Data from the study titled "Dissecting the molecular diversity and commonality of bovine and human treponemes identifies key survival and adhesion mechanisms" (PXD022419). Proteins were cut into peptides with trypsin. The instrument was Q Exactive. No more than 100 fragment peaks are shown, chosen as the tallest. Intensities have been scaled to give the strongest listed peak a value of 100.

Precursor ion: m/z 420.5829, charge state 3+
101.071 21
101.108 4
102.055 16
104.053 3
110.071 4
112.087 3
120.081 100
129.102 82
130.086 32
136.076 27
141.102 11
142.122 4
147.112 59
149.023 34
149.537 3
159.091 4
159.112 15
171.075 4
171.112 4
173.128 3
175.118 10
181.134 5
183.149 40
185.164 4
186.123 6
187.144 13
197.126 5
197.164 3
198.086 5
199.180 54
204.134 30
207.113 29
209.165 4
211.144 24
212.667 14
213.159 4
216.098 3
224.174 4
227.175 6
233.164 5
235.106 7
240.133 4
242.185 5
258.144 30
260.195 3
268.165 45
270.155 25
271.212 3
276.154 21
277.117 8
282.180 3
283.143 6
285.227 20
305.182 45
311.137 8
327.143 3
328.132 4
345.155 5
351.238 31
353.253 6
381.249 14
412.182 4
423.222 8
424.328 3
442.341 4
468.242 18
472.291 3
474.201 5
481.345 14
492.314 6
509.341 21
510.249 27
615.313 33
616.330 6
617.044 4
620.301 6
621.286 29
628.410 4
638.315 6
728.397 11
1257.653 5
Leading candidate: KLPIGIQSFEK
Reliability: 99%
Alternative assignments: none in contention
Precursor error: -1.3 ppm
Matched intensity: 45%
Bonds covered: 7 of 10
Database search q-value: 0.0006
Precursor neutral mass: 1258.727 Da
Residues whose order the peaks leave open: K1-L2, P3-G5
Peaks accounted for: y1 +K = 147.112, y2 +E = 276.154, y3 +F = 423.222, y4 +S = 510.249, y5 +Q = 638.315, b2 +KL = 242.185, b5 +PIG = 509.341, y1-H2O = 129.102, y1-NH3 = 130.086, y2-H2O = 258.144, y5-H2O = 620.301, y5-NH3 = 621.286, b2-H2O = 224.174, b5-NH3 = 492.314, a1 = 101.108, a5 = 481.345, internal-PIG = 268.165, internal-LPIG = 381.249, imm Q = 101.071, imm E = 102.055, imm F = 120.081
Likely also present: ILFYTGK [z=2] - y2 = 204.134, b2 = 227.175, y3 = 305.182, y4 = 468.242, y5 = 615.313, y6 = 728.397